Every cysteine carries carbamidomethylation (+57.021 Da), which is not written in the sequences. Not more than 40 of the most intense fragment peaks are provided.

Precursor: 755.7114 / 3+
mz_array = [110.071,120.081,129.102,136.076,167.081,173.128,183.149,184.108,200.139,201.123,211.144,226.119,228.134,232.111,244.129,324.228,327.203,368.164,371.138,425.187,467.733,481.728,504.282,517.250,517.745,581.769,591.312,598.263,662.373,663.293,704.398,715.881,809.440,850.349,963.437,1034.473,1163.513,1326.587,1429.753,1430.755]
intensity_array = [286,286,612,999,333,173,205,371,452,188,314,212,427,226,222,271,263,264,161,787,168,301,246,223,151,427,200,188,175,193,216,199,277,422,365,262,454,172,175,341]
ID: QMGAVEHNLAEYLFDKLSLS (prob. 60%); else another sequence or form (prob. 40%)
Interpreted peaks: y6 662.373 | y7 809.440 | y2-H2O 201.123 | b4-NH3 371.138 | b6-H2O 598.263 | b7-H2O^2+ 368.164 | b8-NH3 850.349 | b8-H2O^2+ 425.187 | b9-NH3 963.437 | b9-H2O^2+ 481.728 | b10-NH3 1034.473 | b10-H2O^2+ 517.250 | b10-NH3^2+ 517.745 | b11-NH3 1163.513 | b11-H2O^2+ 581.769 | b12-NH3 1326.587 | b12-H2O^2+ 663.293 | a2 232.111 | internal NL-CO 200.139 | internal NL 228.134 | internal DK 244.129 | internal LFDK 504.282 | immonium H 110.071 | immonium F 120.081 | immonium Y 136.076

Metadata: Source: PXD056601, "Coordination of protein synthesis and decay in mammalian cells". Taxonomy: Mus musculus. The protease used was trypsin. Recorded with HCD fragmentation (instrument: Orbitrap Exploris 480).